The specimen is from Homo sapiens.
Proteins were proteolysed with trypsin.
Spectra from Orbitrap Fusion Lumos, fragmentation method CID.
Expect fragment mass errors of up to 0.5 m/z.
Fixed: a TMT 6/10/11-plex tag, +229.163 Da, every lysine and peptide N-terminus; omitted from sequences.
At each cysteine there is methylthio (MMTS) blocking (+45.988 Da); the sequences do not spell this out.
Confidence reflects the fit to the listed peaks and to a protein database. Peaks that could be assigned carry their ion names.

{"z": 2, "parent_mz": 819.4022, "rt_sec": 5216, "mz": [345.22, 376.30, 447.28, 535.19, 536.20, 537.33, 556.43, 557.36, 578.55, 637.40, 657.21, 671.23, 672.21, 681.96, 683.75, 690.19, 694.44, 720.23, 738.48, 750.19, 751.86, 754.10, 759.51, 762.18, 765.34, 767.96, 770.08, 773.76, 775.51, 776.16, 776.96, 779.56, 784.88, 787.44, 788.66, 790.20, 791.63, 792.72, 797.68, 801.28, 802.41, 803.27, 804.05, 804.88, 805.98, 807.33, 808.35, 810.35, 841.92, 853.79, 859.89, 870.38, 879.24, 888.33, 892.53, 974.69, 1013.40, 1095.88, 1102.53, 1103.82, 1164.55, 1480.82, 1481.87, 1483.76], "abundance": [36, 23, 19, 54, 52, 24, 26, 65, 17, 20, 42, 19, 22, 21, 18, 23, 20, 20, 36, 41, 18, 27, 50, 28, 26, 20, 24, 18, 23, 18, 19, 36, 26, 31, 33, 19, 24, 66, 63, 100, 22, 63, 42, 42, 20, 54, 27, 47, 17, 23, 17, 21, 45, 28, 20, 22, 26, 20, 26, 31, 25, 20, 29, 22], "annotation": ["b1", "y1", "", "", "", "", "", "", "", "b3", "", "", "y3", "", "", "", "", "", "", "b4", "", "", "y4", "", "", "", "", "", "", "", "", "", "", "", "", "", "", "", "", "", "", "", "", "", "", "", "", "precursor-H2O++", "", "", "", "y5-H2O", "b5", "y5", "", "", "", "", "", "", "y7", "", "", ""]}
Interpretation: DEYLESFCK
Confidence: good, 90%
Runners-up: none
Precursor mass error: +1.0 ppm
Intensity explained: 18%
Bonds covered: 7 of 8
Protein: Coiled-coil domain-containing protein 80 (CCDC80, Q76M96)
Taxon: Homo sapiens
Neutral mass: 1636.790 Da
Stretches of unproven order: F7-C8